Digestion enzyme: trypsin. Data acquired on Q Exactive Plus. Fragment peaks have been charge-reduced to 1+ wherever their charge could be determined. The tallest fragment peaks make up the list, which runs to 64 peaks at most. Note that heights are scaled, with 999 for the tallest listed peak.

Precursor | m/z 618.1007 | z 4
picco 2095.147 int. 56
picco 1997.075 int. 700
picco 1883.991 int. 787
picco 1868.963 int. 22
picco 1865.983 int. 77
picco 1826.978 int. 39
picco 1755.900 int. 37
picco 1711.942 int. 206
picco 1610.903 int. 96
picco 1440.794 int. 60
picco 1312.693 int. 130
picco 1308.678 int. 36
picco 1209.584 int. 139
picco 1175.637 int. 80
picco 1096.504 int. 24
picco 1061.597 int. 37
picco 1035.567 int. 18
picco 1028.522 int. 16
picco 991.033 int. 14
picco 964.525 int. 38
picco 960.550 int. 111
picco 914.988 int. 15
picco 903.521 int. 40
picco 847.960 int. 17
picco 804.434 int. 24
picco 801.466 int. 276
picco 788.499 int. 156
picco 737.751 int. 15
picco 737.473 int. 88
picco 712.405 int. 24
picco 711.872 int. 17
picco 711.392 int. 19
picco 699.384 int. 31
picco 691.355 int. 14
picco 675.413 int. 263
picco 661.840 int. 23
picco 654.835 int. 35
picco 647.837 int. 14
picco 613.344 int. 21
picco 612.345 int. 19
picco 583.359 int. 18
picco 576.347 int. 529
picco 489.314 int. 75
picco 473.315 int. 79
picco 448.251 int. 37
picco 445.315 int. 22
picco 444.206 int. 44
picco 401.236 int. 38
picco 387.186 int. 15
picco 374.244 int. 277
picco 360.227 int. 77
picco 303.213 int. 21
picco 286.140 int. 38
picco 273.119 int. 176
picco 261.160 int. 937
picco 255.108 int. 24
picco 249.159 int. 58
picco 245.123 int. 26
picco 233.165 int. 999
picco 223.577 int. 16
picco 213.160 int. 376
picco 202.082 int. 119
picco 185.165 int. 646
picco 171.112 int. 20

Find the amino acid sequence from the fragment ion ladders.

Precursor m/z 618.1007, charge 4+, neutral mass 2468.374 Da.

y series | from C-terminus | start H2O + H+ (19.018):
y2 303.213: +284.195 = a gap that fits K + R (order open)
y4 489.314: +186.101 = a gap that fits S + V (order open)
y5 576.347: +87.033 = S
y6 675.413: +99.066 = V
y7 788.499: +113.086 = L/I
y8 903.521: +115.022 = D
y9 960.550: +57.029 = G
y10 1061.597: +101.047 = T
y11 1175.637: +114.040 = N
y12 1312.693: +137.056 = H
y13 1440.794: +128.101 = K
y15 1610.903: +170.109 = a gap that fits A + V, or G + L/I (order open)
y16 1711.942: +101.039 = T
y17 1826.978: +115.036 = D
y18 1883.991: +57.013 = G
y19 1997.075: +113.084 = L/I
From the last y ion to the whole peptide (MH+): 472.31 = unidentified residues

b series, read from the N-terminus, starting from a proton (1.007):
b2 261.160: +260.153 = a gap that fits F + L/I (order open)
b3 374.244: +113.084 = L/I
b4 473.315: +99.071 = V

So far the sequence reads [260.153 Da]LVLGDT[170.109 Da]KHNTGDLVS[186.101 Da][284.195 Da], with masses in place of the unread parts. L = Leu or Ile.

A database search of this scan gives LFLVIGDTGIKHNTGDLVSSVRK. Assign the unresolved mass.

260.153 = LF (calculated 260.152)
170.109 = GI (calculated 170.106)
186.101 = SV (calculated 186.100)
284.195 = RK (calculated 284.196)
Peptide mass: 2468.375 Da (calculated).

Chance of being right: 99%
Fragment assignments: 171.112 is int. IG, 185.165 is int. LV-CO, 213.160 is int. LV, 233.165 is a2, 255.108 is int. NTG-H2O, 261.160 is b2, 273.119 is int. NTG, 286.140 is int. IGD, 303.213 is y2, 360.227 is int. FLV, 374.244 is b3, 387.186 is int. IGDT, 445.315 is a4, 473.315 is b4, 489.314 is y4, 576.347 is y5, 647.837 is y12-H2O^2, 675.413 is y6, 699.384 is y20^3, 788.499 is y7, 847.960 is y16-NH3^2, 903.521 is y8, 960.550 is y9, 991.033 is b19^2, 1061.597 is y10, 1175.637 is y11, 1312.693 is y12, 1440.794 is y13, 1610.903 is y15, 1711.942 is y16, 1826.978 is y17, 1865.983 is y18-H2O, 1883.991 is y18, 1997.075 is y19